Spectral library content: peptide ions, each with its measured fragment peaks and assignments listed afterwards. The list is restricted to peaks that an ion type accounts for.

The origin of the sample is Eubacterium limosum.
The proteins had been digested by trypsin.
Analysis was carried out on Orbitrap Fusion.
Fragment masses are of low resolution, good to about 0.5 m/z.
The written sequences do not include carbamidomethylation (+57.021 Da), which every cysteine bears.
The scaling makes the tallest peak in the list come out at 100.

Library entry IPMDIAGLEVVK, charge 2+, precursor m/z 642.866
457.26   8.3 b_4
570.37   8.0 b_5 or y_5-NH3
586.52   100.0 y_11++
715.42   23.7 y_7
716.49   8.1 y_7 isotope
828.51   12.6 y_8
943.56   16.9 y_9
944.58   5.5 y_9 isotope
1039.43   5.0 b_10
1074.53   16.3 y_10
1075.58   8.8 y_10 isotope
1138.68   4.1 b_11
1171.64   4.1 y_11
Confidence in the match: firm

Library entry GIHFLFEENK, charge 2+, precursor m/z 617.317
261.13   7.3 y_2
290.18   14.8 b_3-H2O
308.20   15.7 b_3
372.33   3.5 y_3-H2O
390.15   2.6 y_3
427.32   4.1 a_4
455.26   10.2 b_4
519.27   6.1 y_4
532.49   100.0 y_8++
568.37   14.1 b_5
569.42   3.3 b_5 isotope
608.62   17.2 p-H2O++
666.41   20.4 y_5
667.42   5.6 y_5 isotope
715.54   5.9 b_6
779.45   21.5 y_6
780.49   8.9 y_6 isotope
844.53   9.1 b_7
926.49   39.3 y_7
927.47   17.4 y_7 isotope
973.51   12.4 b_8
974.53   6.1 b_8 isotope
1063.68   2.8 y_8
1087.58   3.5 b_9
Confidence in the match: firm

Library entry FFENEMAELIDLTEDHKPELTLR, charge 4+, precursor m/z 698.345
267.11   31.6 a_2
295.19   18.3 b_2
497.51   5.9 y_8++
619.53   11.5 y_10++
641.52   8.4 y_16+++
665.25   19.9 y_17+++
726.71   17.4 y_12++ or b_12++
751.94   16.4 y_19+++
784.18   36.1 y_13++
789.83   44.8 y_20+++
826.94   98.0 y_21-H2O+++
832.72   100.0 y_21+++ or b_14-H2O++
840.71   31.8 y_14++
882.27   41.0 y_22+++
897.24   17.5 y_15++
961.85   14.7 y_16++
997.23   16.9 y_17++
998.29   25.7 b_8
999.49   5.5 b_8 isotope
1062.70   14.7 y_18++
1127.38   5.5 y_19++
Confidence in the match: firm

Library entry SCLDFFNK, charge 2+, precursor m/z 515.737
248.05   34.0 b_2
361.20   11.4 b_3
408.23   11.1 y_3
476.42   8.9 b_4
506.49   37.2 p-H2O++
555.35   9.0 y_4
670.35   37.3 y_5
671.32   10.1 y_5 isotope
770.35   5.7 b_6
783.47   100.0 y_6
784.38   34.6 y_6 isotope
884.51   5.5 b_7
Confidence in the match: firm

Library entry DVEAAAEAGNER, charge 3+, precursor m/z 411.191
187.05   19.0 a_2
215.12   20.5 b_2
273.74   47.3 y_5++
343.84   50.4 b_7++
370.12   33.7 b_8-H2O++
379.15   100.0 b_8++
418.27   24.2 y_3
475.17   63.1 y_4
476.18   20.2 y_4 isotope
509.39   84.0 y_10++
546.26   41.6 y_5
547.17   14.9 y_5 isotope
557.12   21.5 b_6
559.18   48.5 y_11++
686.19   44.1 b_7
Confidence in the match: firm